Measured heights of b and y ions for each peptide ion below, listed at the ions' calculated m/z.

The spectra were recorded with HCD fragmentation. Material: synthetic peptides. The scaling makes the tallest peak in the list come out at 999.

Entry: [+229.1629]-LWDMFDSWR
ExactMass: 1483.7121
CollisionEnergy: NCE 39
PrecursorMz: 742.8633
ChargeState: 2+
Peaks
	175.119, 539 <y1>
	343.254, 430 <b1>
	361.198, 80 <y2>
	448.230, 999 <y3>
	529.334, 120 <b2>
	563.257, 40 <y4>
	644.361, 699 <b3>
	710.326, 50 <y5>
	775.401, 270 <b4>
	841.366, 559 <y6>
	922.469, 80 <b5>
	956.393, 120 <y7>
	1037.496, 470 <b6>
	1124.528, 140 <b7>
	1142.472, 210 <y8>

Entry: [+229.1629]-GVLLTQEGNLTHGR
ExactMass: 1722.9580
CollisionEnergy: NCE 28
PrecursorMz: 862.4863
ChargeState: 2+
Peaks
	175.119, 230 <y1>
	232.140, 180 <y2>
	287.192, 200 <b1>
	369.199, 290 <y3>
	386.260, 929 <b2>
	499.344, 999 <b3>
	612.428, 759 <b4>
	713.476, 240 <b5>
	754.395, 939 <y7>
	841.534, 210 <b6>
	883.438, 330 <y8>
	970.577, 669 <b7>
	1011.497, 350 <y9>
	1112.544, 939 <y10>
	1141.641, 200 <b9>
	1225.628, 589 <y11>
	1338.712, 509 <y12>
	1355.773, 260 <b11>

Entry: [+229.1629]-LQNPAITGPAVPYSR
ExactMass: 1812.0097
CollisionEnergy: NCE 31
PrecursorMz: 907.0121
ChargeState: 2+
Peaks
	175.119, 152 <y1>
	262.151, 22 <y2>
	343.254, 478 <b1>
	471.313, 478 <b2>
	522.267, 586 <y4>
	585.356, 825 <b3>
	621.336, 43 <y5>
	753.446, 217 <b5>
	789.425, 152 <y7>
	846.447, 282 <y8>
	866.530, 391 <b6>
	947.495, 478 <y9>
	967.577, 217 <b7>
	1024.599, 152 <b8>
	1060.579, 152 <y10>
	1131.616, 130 <y11>
	1192.689, 152 <b10>
	1228.668, 999 <y12>
	1291.757, 478 <b11>
	1342.711, 434 <y13>
	1470.770, 413 <y14>

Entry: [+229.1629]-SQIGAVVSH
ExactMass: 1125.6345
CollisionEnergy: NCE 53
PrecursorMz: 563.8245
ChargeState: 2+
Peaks
	156.077, 919 <y1>
	243.109, 180 <y2>
	317.202, 310 <b1>
	342.177, 10 <y3>
	445.261, 859 <b2>
	558.345, 290 <b3>
	615.366, 999 <b4>
	686.403, 360 <b5>
	785.472, 20 <b6>

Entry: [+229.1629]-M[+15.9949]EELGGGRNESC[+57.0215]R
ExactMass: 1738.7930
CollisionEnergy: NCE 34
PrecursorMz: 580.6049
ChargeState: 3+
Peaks
	175.119, 220 <y1>
	333.137, 10 <y5++>
	335.150, 30 <y2>
	377.206, 60 <b1>
	422.182, 220 <y3>
	439.698, 30 <y7++>
	468.209, 30 <y8++>
	496.720, 40 <y9++>
	538.274, 80 <b8++>
	551.224, 60 <y4>
	553.262, 999 <y10++>
	595.295, 20 <b9++>
	617.783, 170 <y11++>
	635.291, 220 <b3>
	659.817, 100 <b10++>
	665.267, 100 <y5>
	682.305, 130 <y12++>
	703.333, 50 <b11++>
	748.375, 40 <b4>
	783.348, 80 <b12++>
	805.396, 20 <b5>